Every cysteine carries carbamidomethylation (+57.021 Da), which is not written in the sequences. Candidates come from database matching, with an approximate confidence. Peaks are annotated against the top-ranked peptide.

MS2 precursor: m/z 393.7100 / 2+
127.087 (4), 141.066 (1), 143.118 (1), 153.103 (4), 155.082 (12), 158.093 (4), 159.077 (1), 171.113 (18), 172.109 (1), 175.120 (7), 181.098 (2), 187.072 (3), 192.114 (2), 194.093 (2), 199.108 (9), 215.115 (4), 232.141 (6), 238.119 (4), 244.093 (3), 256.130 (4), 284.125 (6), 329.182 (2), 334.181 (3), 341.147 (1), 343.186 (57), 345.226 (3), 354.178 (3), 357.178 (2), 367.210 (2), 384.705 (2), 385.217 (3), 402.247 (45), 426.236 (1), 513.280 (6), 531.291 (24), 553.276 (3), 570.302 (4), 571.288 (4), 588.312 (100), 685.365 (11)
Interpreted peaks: {"175.120": "y1", "232.141": "y2", "345.226": "y3", "402.247": "y4", "531.291": "y5", "588.312": "y6", "685.365": "y7", "343.186": "y7^2", "199.108": "b2", "256.130": "b3", "158.093": "y1-17", "215.115": "y2-17", "385.217": "y4-17", "513.280": "y5-18", "570.302": "y6-18", "571.288": "y6-17", "334.181": "y7-18^2", "181.098": "b2-18", "238.119": "b3-18", "171.113": "a2", "384.705": "p-18^2", "127.087": "internal-PG-28", "155.082": "internal-PG", "159.077": "internal-GE-28", "187.072": "internal-GE", "244.093": "internal-GEG", "284.125": "internal-PGE", "341.147": "internal-PGEG", "357.178": "internal-GEGL"}
Best hit: TPGEGLGR
Match confidence: almost certain, 99%
Mods: none | Formula: C32H55N11O12 | Cleavages seen: 7 of 7 | Protein: Putative hydrolase DDAH2 (DDAH2, O95865) | Residues: 3-10 | Species: Homo sapiens | Order taken from the database: none

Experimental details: This one is from Homo sapiens. Fragmentation technique: HCD.